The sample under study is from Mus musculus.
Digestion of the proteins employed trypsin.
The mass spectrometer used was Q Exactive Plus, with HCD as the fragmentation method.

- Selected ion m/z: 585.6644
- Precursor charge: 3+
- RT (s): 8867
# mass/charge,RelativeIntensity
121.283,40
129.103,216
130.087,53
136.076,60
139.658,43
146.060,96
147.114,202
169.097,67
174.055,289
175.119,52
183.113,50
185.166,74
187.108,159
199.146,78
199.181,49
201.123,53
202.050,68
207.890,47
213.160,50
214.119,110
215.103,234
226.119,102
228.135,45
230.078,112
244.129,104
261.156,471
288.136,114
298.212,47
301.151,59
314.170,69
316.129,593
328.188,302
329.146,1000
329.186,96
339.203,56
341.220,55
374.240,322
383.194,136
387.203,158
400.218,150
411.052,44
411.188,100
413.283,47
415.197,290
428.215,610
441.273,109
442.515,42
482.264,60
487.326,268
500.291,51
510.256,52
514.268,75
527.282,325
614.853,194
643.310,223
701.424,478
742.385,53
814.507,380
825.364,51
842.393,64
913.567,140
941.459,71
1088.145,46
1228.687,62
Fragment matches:
y1-H2O	129.103
y1-NH3	130.087
y1	147.114
int(VL-CO)	185.166
int(DV-CO)	187.108
int(VV)	199.146
int(VL)	213.160
b2	214.119
int(DV)	215.103
int(LN)	228.135
int(ND)	230.078
y2-NH3	244.129
y2	261.156
int(PW(diox)-CO)	288.136
a3	301.151
int(DVV)	314.170
int(PW(diox))	316.129
int(VLD)	328.188
b3	329.146
int(ILN)	341.220
y3	374.240
a4	400.218
b4-NH3	411.188
int(VPW(diox))	415.197
b4	428.215
int(LDVI)	441.273
y4	487.326
b5-NH3	510.256
int(VVPW(diox))	514.268
b5	527.282
y10^2	614.853
int(PW(diox)VLD)	643.310
y6	701.424
y7	814.507
b7	842.393
y8	913.567
b8	941.459
y10	1228.687
Candidate: VNDVVPW(diox)VLDVILNK (0.90)
Error: +5.7 ppm; Share of listed intensity explained: 81%; Bonds covered: 11 of 14; Protein: Proteasome adapter and scaffold protein ECM29 (Ecpas, Q6PDI5); Protein's organism: Mus musculus; Precursor neutral mass: 1753.971 Da; Order not fixed by the main ion series: V1-N2, P6-W7, D10-V11